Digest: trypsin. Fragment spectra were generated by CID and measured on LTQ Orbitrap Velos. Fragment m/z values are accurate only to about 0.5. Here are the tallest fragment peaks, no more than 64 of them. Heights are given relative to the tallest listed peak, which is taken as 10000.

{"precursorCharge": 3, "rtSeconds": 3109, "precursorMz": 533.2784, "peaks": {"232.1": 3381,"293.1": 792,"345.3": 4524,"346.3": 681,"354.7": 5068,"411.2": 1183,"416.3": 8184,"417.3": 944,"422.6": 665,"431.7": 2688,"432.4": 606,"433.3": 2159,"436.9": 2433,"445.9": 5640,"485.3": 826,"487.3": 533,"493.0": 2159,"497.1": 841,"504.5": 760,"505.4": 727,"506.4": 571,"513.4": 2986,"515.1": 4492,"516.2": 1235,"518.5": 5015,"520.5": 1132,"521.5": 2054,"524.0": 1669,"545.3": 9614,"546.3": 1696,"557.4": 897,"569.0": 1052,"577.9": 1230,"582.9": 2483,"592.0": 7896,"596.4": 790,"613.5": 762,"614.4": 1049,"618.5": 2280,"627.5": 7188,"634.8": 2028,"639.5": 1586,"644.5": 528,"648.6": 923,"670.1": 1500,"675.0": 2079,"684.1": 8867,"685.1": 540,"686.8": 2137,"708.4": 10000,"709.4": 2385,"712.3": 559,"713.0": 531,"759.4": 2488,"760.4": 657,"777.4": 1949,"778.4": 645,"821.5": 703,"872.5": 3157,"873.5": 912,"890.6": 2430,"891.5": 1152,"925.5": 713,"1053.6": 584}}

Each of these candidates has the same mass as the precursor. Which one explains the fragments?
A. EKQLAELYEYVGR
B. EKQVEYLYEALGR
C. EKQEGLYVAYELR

EKQVEYLYEALGR, option B.

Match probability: 99%
Labelled peaks:
| m/z | ion |
|---|---|
| 232.1 | y2 |
| 345.3 | y3 |
| 354.7 | y6++ |
| 411.2 | y7++ |
| 416.3 | y4 |
| 417.3 | y4 13C |
| 436.9 | b7-H2O++ |
| 445.9 | b7++ |
| 485.3 | b4 |
| 493.0 | y8++ |
| 518.5 | b8-H2O++ |
| 545.3 | y5 |
| 546.3 | y5 13C |
| 557.4 | y9++ |
| 582.9 | b9-H2O++ |
| 592.0 | b9++ |
| 596.4 | b5-H2O |
| 614.4 | b5 |
| 618.5 | b10-H2O++ |
| 627.5 | b10++ |
| 675.0 | b11-H2O++ |
| 684.1 | b11++ |
| 708.4 | y6 |
| 709.4 | y6 13C |
| 712.3 | b12++ |
| 759.4 | b6-H2O |
| 760.4 | b6-H2O 13C |
| 777.4 | b6 |
| 778.4 | b6 13C |
| 821.5 | y7 |
| 872.5 | b7-H2O |
| 873.5 | b7-H2O 13C |
| 890.6 | b7 |
| 891.5 | b7 13C |
| 1053.6 | b8 |